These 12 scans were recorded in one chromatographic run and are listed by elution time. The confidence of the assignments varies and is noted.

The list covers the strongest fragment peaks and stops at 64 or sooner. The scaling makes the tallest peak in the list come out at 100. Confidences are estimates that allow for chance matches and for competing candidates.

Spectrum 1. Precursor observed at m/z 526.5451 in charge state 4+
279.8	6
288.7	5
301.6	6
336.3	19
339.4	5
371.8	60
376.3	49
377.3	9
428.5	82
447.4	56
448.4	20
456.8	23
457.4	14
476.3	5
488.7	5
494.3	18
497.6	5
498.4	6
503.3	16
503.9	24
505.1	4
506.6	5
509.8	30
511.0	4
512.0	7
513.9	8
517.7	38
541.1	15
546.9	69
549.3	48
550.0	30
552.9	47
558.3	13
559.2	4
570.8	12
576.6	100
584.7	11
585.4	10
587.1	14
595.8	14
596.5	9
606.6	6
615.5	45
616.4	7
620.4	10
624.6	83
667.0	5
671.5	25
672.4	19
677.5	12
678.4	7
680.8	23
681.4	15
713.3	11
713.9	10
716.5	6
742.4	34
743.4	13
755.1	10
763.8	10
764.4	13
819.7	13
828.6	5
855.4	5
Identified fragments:
376.3 y1
447.4 y2
288.7 y3++
677.5 y4
339.4 y4++
503.3 y8++
595.8 y10++
624.6 y11++
680.8 y12++
716.5 y13++
558.3 b3
671.5 b4
742.4 b5
513.9 b8++
549.3 b9++
620.4 b11++
755.1 b14-H2O++
377.3 y1 13C
448.4 y2 13C
559.2 b3 13C
678.4 y4 13C
743.4 b5 13C
Suggested sequence: [TMT6plex]-EAQLALGNAAADATEAK[TMT6plex] selected as M+1
Posterior probability: 0.99
Also possible: nothing close

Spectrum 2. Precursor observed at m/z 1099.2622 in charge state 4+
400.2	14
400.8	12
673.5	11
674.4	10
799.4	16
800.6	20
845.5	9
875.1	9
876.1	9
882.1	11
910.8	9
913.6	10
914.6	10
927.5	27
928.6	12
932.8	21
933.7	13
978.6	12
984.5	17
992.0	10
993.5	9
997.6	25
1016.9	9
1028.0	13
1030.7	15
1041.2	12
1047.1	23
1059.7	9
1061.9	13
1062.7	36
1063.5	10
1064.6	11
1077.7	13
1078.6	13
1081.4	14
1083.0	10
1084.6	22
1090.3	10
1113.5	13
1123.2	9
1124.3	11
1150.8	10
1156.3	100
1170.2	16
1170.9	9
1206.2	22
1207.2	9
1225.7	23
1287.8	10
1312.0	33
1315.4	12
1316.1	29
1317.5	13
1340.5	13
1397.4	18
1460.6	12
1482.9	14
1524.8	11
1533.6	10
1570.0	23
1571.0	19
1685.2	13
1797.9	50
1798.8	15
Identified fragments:
1062.7 y17++
1113.5 y18++
1170.9 y19++
1206.2 y20++
1287.8 y21++
1316.1 y22++
1685.2 y29++
1156.3 y30+++
1797.9 y32++
799.4 b6
400.2 b6++
927.5 b8
800.6 b15++
882.1 b16++
910.8 b17++
992.0 b18++
1028.0 b19++
1084.6 b20++
1340.5 b35+++
928.6 b8 13C
Suggested sequence: [TMT6plex]-RAGLGDGAPPGSYGNYGYANTGYNAC[Nethylmaleimide]EEEN[Deamidated]DRLTESLR selected as M+1
Posterior probability: 0.30
Also possible: [TMT6plex]-RAGLGDGAPPGSYGNYGYANTGYN[Deamidated]AC[Nethylmaleimide]EEENDRLTESLR selected as M+1 - 0.25; [TMT6plex]-RAGLGDGAPPGSYGNYGYANTGYNAC[Nethylmaleimide]EEENDRLTESLR selected as M+2 - 0.20; [TMT6plex]-RAGLGDGAPPGSYGNYGYAN[Deamidated]TGYNAC[Nethylmaleimide]EEENDRLTESLR selected as M+1 - 0.10

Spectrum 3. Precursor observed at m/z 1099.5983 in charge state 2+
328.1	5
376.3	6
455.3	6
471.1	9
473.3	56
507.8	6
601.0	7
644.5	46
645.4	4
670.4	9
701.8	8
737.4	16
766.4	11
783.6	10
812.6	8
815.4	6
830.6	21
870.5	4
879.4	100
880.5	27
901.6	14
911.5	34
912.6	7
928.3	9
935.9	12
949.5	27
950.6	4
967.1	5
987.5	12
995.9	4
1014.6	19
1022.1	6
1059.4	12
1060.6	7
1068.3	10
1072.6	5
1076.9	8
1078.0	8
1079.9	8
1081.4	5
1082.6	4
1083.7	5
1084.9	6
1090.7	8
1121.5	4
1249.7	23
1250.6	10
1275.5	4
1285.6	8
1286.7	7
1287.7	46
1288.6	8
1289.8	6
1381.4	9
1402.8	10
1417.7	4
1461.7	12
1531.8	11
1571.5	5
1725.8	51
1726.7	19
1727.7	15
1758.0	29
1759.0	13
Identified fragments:
376.3 y1
473.3 y2
830.6 y3
901.6 y4
1014.6 y5
601.0 y7++
1287.7 y8
644.5 y8++
1402.8 y9
701.8 y9++
1531.8 y10
766.4 y10++
1758.0 y12
879.4 y12++
935.9 y13++
328.1 b2
911.5 b7
1725.8 b13
455.3 y2-H2O
812.6 y3-H2O
870.5 y12-H2O++
1090.7 precursor-H2O++
912.6 b7 13C
1288.6 y8 13C
1726.7 b13 13C
1759.0 y12 13C
Suggested sequence: C[Nethylmaleimide]VLPEEDSGELAK[TMT6plex]PK[TMT6plex]
Posterior probability: 0.99
Also possible: nothing close

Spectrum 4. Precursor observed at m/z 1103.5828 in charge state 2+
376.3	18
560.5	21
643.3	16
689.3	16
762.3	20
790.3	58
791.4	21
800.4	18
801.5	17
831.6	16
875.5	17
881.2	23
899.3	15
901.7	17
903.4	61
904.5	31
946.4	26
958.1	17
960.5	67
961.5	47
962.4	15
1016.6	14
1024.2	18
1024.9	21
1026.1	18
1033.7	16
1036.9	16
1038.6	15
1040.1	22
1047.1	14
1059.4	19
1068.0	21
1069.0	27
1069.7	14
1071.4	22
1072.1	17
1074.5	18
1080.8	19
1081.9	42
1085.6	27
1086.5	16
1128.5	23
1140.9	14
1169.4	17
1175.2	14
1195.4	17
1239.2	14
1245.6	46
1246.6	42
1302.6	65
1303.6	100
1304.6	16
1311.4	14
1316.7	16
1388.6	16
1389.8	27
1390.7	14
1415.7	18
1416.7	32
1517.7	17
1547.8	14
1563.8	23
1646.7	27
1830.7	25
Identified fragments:
376.3 y1
560.5 y3
689.3 y4
946.4 y6
1245.6 y9
1302.6 y10
1415.7 y11
643.3 b3
790.3 b4
903.4 b5
960.5 b6
1128.5 b8
800.4 y5-H2O
762.3 a4
875.5 a5
791.4 b4 13C
904.5 b5 13C
961.5 b6 13C
1246.6 y9 13C
Suggested sequence: [TMT6plex]-GC[Nethylmaleimide]QFLGPAMQEEALK[TMT6plex] selected as M+1
Posterior probability: 0.65
Also possible: [TMT6plex]-GC[Nethylmaleimide]QFLGPAMQ[Deamidated]EEALK[TMT6plex] - 0.35

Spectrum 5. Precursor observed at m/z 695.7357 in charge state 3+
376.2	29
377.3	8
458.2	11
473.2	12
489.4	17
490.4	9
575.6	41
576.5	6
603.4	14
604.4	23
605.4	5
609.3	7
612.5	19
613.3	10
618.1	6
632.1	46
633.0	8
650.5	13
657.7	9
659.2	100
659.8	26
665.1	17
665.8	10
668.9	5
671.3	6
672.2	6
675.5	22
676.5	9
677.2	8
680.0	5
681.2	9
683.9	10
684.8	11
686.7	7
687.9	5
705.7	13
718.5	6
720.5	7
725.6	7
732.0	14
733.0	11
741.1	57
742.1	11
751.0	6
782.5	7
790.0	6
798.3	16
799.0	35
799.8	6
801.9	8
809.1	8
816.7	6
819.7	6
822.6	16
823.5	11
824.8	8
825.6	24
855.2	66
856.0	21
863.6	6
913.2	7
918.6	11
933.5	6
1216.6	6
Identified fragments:
376.2 y1
489.4 y2
604.4 y3
675.5 y4
822.6 y5
809.1 y13++
575.6 b9++
632.1 b10++
705.7 b11++
741.1 b12++
798.3 b13++
855.2 b14++
918.6 y6-NH3
732.0 b12-H2O++
377.3 y1 13C
605.4 y3 13C
676.5 y4 13C
Suggested sequence: [TMT6plex]-HTPPSVVSDLFADIK[TMT6plex] selected as M+1
Posterior probability: 0.99
Also possible: nothing close

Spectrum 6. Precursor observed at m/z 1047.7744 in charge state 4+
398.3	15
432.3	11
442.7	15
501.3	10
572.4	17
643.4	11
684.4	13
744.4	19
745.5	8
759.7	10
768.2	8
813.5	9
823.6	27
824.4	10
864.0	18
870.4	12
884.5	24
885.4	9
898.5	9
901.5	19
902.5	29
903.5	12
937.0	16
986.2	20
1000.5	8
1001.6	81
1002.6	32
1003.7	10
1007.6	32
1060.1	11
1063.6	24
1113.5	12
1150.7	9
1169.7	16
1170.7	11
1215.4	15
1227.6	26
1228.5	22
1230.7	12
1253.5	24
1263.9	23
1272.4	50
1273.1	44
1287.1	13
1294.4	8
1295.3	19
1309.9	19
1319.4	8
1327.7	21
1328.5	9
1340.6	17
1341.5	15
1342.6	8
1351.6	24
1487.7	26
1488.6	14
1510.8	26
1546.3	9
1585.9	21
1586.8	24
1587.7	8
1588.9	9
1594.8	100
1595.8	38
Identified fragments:
432.3 y4
684.4 y6
870.4 y7
1113.5 y9
1227.6 y10
1340.6 y11
1487.7 y12
1272.4 y20++
1007.6 y24+++
501.3 b3
572.4 b4
643.4 b5
744.4 b6
902.5 b8
1001.6 b9
1169.7 b11
823.6 b15++
986.2 b18++
1230.7 b21++
1351.6 b23++
1309.9 b33+++
813.5 b7-H2O
884.5 b8-H2O
937.0 b17++ or y22+++
745.5 b6 13C
885.4 b8-H2O 13C
903.5 b8 13C
1002.6 b9 13C
1170.7 b11 13C
1228.5 y10 13C
1341.5 y11 13C
1488.6 y12 13C
Suggested sequence: [TMT6plex]-LSAAATSAVPAPNHQPEVFC[Nethylmaleimide]NQIFINNEWHDAVSR
Posterior probability: 0.99
Also possible: nothing close

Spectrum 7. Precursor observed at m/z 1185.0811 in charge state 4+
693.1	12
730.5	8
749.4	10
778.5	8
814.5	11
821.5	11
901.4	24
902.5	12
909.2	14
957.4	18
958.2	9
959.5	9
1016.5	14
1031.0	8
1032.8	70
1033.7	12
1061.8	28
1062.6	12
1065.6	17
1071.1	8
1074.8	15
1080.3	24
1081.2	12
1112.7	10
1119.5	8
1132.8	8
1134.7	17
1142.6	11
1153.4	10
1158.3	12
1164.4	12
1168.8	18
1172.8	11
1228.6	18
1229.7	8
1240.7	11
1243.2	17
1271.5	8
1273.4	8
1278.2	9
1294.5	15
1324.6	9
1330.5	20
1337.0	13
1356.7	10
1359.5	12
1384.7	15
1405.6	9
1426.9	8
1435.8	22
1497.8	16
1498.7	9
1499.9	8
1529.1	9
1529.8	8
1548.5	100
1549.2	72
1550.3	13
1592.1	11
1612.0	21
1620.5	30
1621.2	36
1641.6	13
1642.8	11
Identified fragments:
730.5 y4
1243.2 y18++
814.5 b5
901.4 b6
1271.5 b10
1384.7 b11
1497.8 b12
902.5 b6 13C
Suggested sequence: [TMT6plex]-IQVDESPSADLLGSPEPLATQQPQEEEEHC[Nethylmaleimide]ASSM[Oxidation]PWAK[TMT6plex] selected as M+3
Posterior probability: 0.50
Also possible: nothing close

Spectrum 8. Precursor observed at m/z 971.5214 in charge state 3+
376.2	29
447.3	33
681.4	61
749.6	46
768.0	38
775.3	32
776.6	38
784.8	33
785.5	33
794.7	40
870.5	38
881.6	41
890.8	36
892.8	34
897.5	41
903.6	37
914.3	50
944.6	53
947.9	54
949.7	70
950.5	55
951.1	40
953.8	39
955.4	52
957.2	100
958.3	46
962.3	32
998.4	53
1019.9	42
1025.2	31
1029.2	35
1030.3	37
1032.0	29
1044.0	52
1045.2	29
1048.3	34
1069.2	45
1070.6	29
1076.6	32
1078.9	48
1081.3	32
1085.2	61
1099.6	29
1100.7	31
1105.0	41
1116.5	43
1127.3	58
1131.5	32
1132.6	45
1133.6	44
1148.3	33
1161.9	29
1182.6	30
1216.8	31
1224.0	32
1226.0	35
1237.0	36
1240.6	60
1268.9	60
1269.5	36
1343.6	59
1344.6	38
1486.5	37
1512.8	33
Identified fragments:
376.2 y1
447.3 y2
681.4 y4
998.4 y7
1343.6 y10
784.8 y13++
890.8 y15++
947.9 y16++
1161.9 y20++
775.3 b5
903.6 b6
1132.6 b8
1512.8 b12
785.5 b13++
914.3 b15++
1116.5 b19++
1268.9 b22++
Suggested sequence: [TMT6plex]-YVVALQDNPN[Deamidated]PAGEESGFLSFAK[TMT6plex]
Posterior probability: 0.45
Also possible: [TMT6plex]-YVVALQDN[Deamidated]PNPAGEESGFLSFAK[TMT6plex] - 0.30; [TMT6plex]-YVVALQDNPNPAGEESGFLSFAK[TMT6plex] selected as M+1 - 0.15

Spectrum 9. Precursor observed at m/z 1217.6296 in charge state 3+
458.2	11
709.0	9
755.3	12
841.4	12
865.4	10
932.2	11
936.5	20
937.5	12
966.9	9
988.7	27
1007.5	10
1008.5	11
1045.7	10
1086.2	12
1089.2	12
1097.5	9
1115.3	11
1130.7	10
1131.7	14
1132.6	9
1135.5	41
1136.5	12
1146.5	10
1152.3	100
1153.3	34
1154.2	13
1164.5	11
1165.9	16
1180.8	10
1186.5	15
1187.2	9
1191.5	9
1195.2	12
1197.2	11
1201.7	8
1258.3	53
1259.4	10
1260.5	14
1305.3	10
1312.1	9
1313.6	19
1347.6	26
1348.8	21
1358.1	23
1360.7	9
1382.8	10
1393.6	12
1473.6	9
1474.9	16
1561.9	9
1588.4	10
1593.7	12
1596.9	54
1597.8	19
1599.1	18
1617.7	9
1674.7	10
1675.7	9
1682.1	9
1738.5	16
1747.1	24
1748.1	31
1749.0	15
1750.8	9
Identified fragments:
1131.7 y10
1473.6 y12
1617.7 y14
1674.7 y15
1152.3 y19++
1258.3 y21++
1358.1 y23++
1393.6 y24++
1474.9 y25++
865.4 b4
936.5 b5
1007.5 b6
1135.5 b7
1347.6 b9
932.2 b12++
988.7 b13++
1045.7 b15++
1089.2 b16++
1146.5 b17++
1260.5 b18++
1682.1 b26++
1738.5 b27++
458.2 y4 or b1
1596.9 y27++ or b24++
937.5 b5 13C
1132.6 y10 13C
1136.5 b7 13C
1675.7 y15 13C
Suggested sequence: [TMT6plex]-C[Nethylmaleimide]PFYAAQPDK[TMT6plex]GTLGGSNC[Nethylmaleimide]PFQTTVAVLR selected as M+1
Posterior probability: 0.98
Also possible: nothing close

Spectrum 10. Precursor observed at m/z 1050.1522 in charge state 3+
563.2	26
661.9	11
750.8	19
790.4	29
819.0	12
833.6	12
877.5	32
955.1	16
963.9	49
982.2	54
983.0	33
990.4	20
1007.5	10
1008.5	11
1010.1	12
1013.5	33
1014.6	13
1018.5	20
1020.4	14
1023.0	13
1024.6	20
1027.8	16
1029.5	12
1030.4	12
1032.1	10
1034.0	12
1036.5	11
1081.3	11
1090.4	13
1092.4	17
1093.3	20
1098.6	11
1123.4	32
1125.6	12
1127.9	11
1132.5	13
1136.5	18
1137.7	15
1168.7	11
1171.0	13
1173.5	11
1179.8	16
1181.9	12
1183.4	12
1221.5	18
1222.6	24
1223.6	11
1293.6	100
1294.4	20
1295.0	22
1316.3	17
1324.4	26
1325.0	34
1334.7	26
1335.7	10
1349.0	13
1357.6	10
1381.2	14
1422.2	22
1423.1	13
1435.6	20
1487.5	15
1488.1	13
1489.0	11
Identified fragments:
563.2 y4
790.4 y6
877.5 y7
1008.5 y8
1123.4 y9
1222.6 y10
1295.0 y21++
990.4 y8-H2O
1223.6 y10 13C
Suggested sequence: [TMT6plex]-EAQNTC[Nethylmaleimide]AM[Oxidation]LTTFNEVDMSNIQEMR selected as M+2
Posterior probability: 0.50
Also possible: [TMT6plex]-EAQNTC[Nethylmaleimide]AMLTTFNEVDM[Oxidation]SNIQEMR selected as M+2 - 0.20

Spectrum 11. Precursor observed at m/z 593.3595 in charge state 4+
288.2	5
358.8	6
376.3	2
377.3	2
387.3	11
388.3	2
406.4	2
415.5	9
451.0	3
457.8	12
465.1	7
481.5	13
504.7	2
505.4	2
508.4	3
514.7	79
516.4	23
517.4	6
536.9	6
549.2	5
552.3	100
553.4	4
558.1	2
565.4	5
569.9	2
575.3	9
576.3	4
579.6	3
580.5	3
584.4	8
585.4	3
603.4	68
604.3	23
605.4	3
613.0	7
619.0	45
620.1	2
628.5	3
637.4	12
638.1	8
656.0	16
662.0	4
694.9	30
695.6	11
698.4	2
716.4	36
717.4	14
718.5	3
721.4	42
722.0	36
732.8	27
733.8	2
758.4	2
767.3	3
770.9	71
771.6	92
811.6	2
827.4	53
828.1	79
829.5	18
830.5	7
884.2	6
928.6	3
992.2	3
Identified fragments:
288.2 y2
387.3 y3
516.4 y4
603.4 y5
716.4 y6
358.8 y6++
829.5 y7
415.5 y7++
928.6 y8
465.1 y8++
637.4 b7++
721.4 b9++
770.9 b10++
827.4 b11++
884.2 b12++
992.2 b14++
698.4 y6-H2O
811.6 y7-H2O
388.3 y3 13C
517.4 y4 13C
604.3 y5 13C
717.4 y6 13C
830.5 y7 13C
Suggested sequence: [TMT6plex]-SLLK[TMT6plex]EEDPAVLISEVLR selected as M+1
Posterior probability: 0.99
Also possible: nothing close

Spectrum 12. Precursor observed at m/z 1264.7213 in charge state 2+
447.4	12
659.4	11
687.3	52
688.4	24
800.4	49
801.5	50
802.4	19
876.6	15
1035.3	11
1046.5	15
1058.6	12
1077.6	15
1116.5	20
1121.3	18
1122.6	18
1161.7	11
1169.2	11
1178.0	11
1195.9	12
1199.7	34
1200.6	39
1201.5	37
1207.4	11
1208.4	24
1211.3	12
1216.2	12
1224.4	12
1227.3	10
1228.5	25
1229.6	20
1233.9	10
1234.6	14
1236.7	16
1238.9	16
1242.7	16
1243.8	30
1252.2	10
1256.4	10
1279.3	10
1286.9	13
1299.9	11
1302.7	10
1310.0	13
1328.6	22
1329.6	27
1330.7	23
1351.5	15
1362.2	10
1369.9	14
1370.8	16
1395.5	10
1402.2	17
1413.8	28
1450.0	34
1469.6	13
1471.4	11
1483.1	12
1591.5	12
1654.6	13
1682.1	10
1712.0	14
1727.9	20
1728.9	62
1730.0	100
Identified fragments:
447.4 y2
659.4 y4
1200.6 y9
1413.8 y11
1728.9 y14
687.3 b4
800.4 b5
1328.6 b10
688.4 b4 13C
1201.5 y9 13C
Suggested sequence: [TMT6plex]-DVNEIPFANVPN[Deamidated]ISELVAK[TMT6plex]
Posterior probability: 0.35
Also possible: [TMT6plex]-DVNEIPFANVPNISELVAK[TMT6plex] selected as M+1 - 0.25

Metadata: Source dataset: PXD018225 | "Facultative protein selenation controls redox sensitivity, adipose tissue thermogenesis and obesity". Species sampled: Mus musculus. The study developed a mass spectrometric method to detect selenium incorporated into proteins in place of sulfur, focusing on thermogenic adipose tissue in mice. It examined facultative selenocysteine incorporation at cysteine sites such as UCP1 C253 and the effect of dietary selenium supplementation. Digested with trypsin. Measured on LTQ Orbitrap Velos (CID). Expect fragment mass errors of up to 0.5 m/z.